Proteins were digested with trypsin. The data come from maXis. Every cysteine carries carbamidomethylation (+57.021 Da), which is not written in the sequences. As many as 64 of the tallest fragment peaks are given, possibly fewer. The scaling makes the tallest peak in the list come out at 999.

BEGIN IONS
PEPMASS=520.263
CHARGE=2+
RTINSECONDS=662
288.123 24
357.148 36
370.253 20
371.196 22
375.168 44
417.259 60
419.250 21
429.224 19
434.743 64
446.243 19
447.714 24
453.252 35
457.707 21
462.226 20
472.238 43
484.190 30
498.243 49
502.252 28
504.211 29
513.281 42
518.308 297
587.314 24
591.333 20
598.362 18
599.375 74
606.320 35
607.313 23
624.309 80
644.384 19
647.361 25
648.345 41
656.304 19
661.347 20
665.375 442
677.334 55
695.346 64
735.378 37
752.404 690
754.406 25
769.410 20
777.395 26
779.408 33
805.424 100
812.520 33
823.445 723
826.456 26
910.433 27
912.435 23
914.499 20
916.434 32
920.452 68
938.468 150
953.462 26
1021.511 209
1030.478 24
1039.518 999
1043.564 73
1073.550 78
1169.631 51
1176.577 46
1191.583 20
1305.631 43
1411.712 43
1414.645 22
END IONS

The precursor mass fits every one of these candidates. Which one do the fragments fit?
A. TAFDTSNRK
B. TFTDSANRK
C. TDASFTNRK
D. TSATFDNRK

Result: C, TDASFTNRK. Matching the b and y ions to the spectrum gives 2 for A, 2 for B, 7 for C and 2 for D.

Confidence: 99%
Assigned peaks:
- y3, 417.259
- y4, 518.308
- y5, 665.375
- y6, 752.404
- y7, 823.445
- y8, 938.468
- b3, 288.123
- y5-H2O, 647.361
- y5-NH3, 648.345
- y6-NH3, 735.378
- y7-H2O, 805.424
- y8-H2O, 920.452
- b5-H2O, 504.211
- p, 1039.518